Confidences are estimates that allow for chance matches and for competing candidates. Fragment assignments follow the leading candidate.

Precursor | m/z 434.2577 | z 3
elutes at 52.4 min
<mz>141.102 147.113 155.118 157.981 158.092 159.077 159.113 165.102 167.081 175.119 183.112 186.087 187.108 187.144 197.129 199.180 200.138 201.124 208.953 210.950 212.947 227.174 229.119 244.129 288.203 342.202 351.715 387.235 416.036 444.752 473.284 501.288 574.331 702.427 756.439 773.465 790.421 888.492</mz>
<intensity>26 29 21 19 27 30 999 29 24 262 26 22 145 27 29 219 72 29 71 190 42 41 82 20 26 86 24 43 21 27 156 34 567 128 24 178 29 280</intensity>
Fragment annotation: 175.119 (y1 +R); 288.203 (y2 +L); 473.284 (y4 +GQ); 574.331 (y5 +T); 702.427 (y6 +K); 351.715 (y6^2+); 773.465 (y7 +A); 387.235 (y7^2+); 888.492 (y8 +D); 444.752 (y8^2+); 501.288 (y9^2+ +L); 187.108 (b2 +SV); 158.092 (y1-17); 756.439 (y7-17); 159.113 (a2); 159.077 (internal TG); 186.087 (internal GQ); 199.180 (internal LL-28); 200.138 (internal AK); 201.124 (internal LD-28); 227.174 (internal LL); 229.119 (internal LD); 342.202 (internal LLD)
Matches:
1. SVLLDAKTGQLR | confident
Modified residues: none
Formula: C56H101N17O18
Theoretical neutral mass: 1299.7510 Da
Error: +0.2 ppm
Bond coverage: 9 of 11
Protein match: Phospholipase B-like (PLBD2, F6X085)
Protein positions: 63-74
Organism: Equus caballus
Observed mass: 1299.751 Da

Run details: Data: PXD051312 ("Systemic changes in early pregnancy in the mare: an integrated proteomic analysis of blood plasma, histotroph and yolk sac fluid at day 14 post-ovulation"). The sample under study is from Equus caballus. Protease: trypsin. Fragmented using HCD.